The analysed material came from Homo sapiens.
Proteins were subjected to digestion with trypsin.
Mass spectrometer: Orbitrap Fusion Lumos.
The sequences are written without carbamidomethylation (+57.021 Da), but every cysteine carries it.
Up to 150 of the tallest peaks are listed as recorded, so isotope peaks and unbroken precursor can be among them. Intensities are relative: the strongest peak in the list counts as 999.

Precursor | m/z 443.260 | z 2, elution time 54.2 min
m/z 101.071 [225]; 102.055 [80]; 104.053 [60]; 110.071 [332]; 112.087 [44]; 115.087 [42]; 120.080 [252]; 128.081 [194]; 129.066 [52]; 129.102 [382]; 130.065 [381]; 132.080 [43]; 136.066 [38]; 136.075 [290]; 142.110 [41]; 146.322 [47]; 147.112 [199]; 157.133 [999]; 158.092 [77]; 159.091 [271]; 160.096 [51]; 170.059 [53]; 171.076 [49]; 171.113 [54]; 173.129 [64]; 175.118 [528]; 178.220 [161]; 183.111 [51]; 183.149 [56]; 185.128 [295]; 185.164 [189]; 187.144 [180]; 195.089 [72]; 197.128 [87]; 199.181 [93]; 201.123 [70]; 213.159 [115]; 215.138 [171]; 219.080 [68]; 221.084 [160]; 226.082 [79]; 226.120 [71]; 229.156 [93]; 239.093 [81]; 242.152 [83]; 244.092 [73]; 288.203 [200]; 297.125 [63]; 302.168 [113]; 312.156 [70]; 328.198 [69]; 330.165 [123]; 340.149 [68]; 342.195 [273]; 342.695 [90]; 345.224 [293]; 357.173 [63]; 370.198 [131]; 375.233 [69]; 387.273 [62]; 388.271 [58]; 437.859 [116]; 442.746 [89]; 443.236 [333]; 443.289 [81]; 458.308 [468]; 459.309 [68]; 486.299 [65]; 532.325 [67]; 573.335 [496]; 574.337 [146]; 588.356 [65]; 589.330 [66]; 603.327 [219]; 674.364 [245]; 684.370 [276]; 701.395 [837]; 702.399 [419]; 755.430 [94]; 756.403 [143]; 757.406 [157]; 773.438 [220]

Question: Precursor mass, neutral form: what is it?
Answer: That works out to 884.505 Da: (m/z − 1.00728) × 2.

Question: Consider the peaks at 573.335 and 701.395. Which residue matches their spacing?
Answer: The gap is 128.060, which matches glutamine (Q), residue mass 128.059.

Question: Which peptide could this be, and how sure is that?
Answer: ALQDLGLR
Chance of being right: 99%

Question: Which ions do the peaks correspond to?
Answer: 157.13 a(2), 701.40 y(6), 175.12 y(1), 573.34 y(5), 458.31 y(4), 702.40 y(6) iso1, 185.13 b(2), 345.22 y(3), 684.37 y(6)-NH3, 342.20 y(6)-H2O++, 101.07 imm. Q, 288.20 y(2), 574.34 y(5) iso1, 342.70 y(6)-H2O++ iso1, 158.09 y(1)-NH3, 328.20 y(3)-NH3, 459.31 y(4) iso1, 112.09 imm. R-NH3

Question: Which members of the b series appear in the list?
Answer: b2.